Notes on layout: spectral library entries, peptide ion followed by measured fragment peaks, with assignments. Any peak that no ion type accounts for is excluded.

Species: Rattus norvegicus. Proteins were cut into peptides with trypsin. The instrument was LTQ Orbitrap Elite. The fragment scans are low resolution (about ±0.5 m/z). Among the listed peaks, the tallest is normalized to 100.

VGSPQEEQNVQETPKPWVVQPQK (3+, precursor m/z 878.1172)
{372.33, 62} y3|{373.27, 14} y3 isotope|{482.33, 15} y4-H2O|{483.35, 25} y4-NH3|{500.39, 27} y4|
{582.39, 14} y5-NH3|{598.32, 16} b6|{599.37, 20} y5|{654.47, 39} y11^2|{709.45, 22} b7-H2O|
{727.45, 13} b7|{783.36, 38} y13^2|{797.45, 100} y20^3|{855.46, 15} b8|{889.68, 46} y15^2|
{953.72, 39} y16^2|{981.62, 88} y8|{1050.47, 25} b10-H2O|{1068.71, 22} b10|{1082.76, 62} y18^2|
{1146.73, 18} y19^2|{1179.78, 28} b21^2|{1195.46, 35} y20^2|{1196.49, 45} b11|{1307.78, 14} y11|
{1426.76, 26} b13
Conf.: confident, 99%